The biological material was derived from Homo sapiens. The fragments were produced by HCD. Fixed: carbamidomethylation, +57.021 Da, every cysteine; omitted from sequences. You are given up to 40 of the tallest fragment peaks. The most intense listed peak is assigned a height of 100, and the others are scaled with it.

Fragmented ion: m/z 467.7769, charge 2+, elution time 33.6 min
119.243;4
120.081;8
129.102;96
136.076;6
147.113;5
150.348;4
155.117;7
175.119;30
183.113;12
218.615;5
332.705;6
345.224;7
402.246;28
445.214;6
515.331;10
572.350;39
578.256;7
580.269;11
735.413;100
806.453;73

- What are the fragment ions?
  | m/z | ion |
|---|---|
| 136.076 | Y immonium |
| 175.119 | y1 |
| 183.113 | b2-NH3 |
| 345.224 | y3 |
| 402.246 | y4 |
| 515.331 | y5 |
| 572.350 | y6 |
| 735.413 | y7 |
| 806.453 | y8 |

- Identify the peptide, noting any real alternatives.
  KAYGIGGLR
Est. probability: 0.99
Lower-ranked matches: none close

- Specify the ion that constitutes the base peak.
  m/z 735.413, ion y7, the last 7 residues (YGIGGLR), charge 1+.

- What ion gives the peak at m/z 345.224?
  Identity of m/z 345.224: y3 - the last 3 residues (GLR), charge 1+.

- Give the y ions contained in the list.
  y1, y3, y4, y5, y6, y7 and y8.